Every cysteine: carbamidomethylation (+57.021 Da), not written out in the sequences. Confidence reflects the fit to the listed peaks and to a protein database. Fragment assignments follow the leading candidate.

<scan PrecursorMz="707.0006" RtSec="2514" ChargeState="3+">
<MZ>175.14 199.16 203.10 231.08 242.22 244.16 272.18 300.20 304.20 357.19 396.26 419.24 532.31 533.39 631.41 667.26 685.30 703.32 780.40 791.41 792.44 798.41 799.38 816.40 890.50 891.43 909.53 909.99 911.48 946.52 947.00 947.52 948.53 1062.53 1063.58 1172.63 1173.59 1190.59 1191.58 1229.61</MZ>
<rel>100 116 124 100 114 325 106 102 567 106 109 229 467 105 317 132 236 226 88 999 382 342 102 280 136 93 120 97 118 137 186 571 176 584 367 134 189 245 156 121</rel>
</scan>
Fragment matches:
- 175.14: y1 +R
- 304.20: y2 +E
- 419.24: y3 +D
- 532.31: y4 +L
- 631.41: y5 +V
- 791.41: y6 +C
- 396.26: y6^2
- 890.50: y7 +V
- 947.52: y8 +G
- 1062.53: y9 +D
- 1190.59: y10 +Q
- 231.08: b2 +TE
- 703.32: b7
- 816.40: b8 +I
- 1172.63: b11 +LQD
- 1229.61: b12 +G
- 1173.59: y10-17
- 685.30: b7-18
- 798.41: b8-18
- 911.48: b9-18
- 203.10: a2
- 533.39: y4 isotope
- 792.44: y6 isotope
- 799.38: b8-18 isotope
- 891.43: y7 isotope
- 948.53: y8 isotope
- 1063.58: y9 isotope
- 1191.58: y10 isotope
Top candidate: TECGPGTILQDGVCVLDER, probability 99%
Molecular formula: C86H143N25O33S2; Theoretical neutral mass: 2117.9722 Da; Matched intensity: 82%; Bonds covered: 13 of 18; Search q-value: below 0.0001; Protein match: Uncharacterized protein (Nmar_1257, A9A1H4); Location: 212-230; Neutral mass: 2117.980 Da; Order not shown by the fragments: T1-E2, C3-T7

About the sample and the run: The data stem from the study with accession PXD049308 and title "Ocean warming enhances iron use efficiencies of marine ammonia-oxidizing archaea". Sample species: Nitrosopumilus maritimus SCM1. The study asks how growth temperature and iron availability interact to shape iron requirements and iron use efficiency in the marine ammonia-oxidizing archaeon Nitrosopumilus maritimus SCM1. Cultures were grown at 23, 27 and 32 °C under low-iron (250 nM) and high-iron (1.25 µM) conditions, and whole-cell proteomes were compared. Experimental condition: strain: SCM1; material: whole cells; medium: trace metal clean medium with 1 mM ammonia. Digest: trypsin. Measured on Orbitrap Fusion. MS2 resolution: low (0.5 m/z tolerance).